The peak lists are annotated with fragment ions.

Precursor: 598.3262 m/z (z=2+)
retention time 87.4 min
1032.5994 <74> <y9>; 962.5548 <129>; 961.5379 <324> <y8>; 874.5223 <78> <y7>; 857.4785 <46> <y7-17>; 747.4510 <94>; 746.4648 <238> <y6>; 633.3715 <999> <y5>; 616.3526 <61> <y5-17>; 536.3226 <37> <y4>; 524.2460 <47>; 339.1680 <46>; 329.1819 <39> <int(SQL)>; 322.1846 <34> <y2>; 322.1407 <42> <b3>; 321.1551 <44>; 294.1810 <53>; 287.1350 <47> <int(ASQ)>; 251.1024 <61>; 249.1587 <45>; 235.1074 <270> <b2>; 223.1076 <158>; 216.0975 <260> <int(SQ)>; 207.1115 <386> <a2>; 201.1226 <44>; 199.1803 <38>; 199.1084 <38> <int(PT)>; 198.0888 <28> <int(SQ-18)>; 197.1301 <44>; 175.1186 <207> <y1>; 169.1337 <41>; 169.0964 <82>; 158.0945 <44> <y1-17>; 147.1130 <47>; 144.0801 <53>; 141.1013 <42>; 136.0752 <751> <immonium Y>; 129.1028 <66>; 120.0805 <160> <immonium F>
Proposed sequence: YASQLPTLFR
ID confidence: 99%
Other possibilities: nothing close
Mods: none; Calculated mass: 1194.6397 Da; Precursor mass error: -1.6 ppm; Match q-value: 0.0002; Protein match: Proline-, glutamic acid- and leucine-rich protein 1 (Pelp1, Q56B11); Observed mass: 1194.638 Da; Order taken from the database: T7-L8

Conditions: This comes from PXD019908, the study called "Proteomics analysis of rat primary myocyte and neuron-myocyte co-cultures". Taxonomy: Rattus norvegicus. Sample details: material: neonatal cardiomyocyte and sympathetic neuron co-culture cells; treatment: co-culture with sympathetic stellate neurons. For digestion, trypsin was used. These spectra were measured on Q Exactive.